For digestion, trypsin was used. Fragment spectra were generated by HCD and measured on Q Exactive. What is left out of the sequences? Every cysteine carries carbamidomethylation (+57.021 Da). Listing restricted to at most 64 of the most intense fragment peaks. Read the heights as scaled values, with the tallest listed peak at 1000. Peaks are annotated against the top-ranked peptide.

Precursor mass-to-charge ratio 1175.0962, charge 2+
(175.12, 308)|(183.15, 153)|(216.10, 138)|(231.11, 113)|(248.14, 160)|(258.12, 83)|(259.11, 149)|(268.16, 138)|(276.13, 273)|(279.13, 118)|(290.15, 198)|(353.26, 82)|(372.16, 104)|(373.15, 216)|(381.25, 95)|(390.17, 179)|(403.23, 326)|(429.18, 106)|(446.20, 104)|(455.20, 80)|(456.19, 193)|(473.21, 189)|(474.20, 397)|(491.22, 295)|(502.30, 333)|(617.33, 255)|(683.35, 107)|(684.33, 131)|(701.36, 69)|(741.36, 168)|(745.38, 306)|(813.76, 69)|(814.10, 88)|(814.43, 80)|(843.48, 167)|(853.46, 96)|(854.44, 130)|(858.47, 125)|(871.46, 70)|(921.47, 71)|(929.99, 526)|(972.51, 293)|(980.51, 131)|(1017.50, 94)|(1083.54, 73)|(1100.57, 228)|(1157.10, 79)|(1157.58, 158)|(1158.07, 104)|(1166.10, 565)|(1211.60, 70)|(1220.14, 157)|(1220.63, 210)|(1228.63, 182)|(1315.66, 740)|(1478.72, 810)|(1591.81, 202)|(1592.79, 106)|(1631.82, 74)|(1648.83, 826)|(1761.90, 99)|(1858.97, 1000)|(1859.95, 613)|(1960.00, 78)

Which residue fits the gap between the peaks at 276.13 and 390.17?
The interval measures 114.04 and matches asparagine (N), residue mass 114.04.

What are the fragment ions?
y1 at 175.12; y2 at 290.15; y3 at 403.23; y4 at 502.30; y5 at 617.33; y6 at 745.38; y7 at 858.47; y8 at 972.51; y9 at 1100.57; y10 at 1228.63; y11 at 1315.66; y12 at 1478.72; y13 at 1591.81; y14 at 1648.83; y16 at 1858.97; y16++ at 929.99; y17 at 1960.00; y17++ at 980.51; b2 at 276.13; b3 at 390.17; b4 at 491.22; b6 at 701.36; b8 at 871.46; y9-NH3 at 1083.54; y10-NH3 at 1211.60; y16-NH3++ at 921.47; b2-H2O at 258.12; b2-NH3 at 259.11; b3-H2O at 372.16; b3-NH3 at 373.15; b4-H2O at 473.21; b4-NH3 at 474.20; b6-H2O at 683.35; b6-NH3 at 684.33; b7-NH3 at 741.36; b8-H2O at 853.46; b8-NH3 at 854.44; b9-NH3 at 1017.50; a2 at 248.14; prec-H2O++ at 1166.10; int(NT) at 216.10; int(PIG) at 268.16; int(PIGL) at 381.25

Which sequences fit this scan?
QFNTPIGLYSQQNIQDVLDR
Est. probability: 99%

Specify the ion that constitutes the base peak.
The signal at m/z 1858.97 corresponds to y16, namely the last 16 residues (PIGLYSQQNIQDVLDR), charge 1+.

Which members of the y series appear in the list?
y1, y2, y3, y4, y5, y6, y7, y8, y9, y10, y11, y12, y13, y14, y16 and y17.

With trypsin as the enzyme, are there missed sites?
No site was missed.

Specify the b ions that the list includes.
b2, b3, b4, b6 and b8.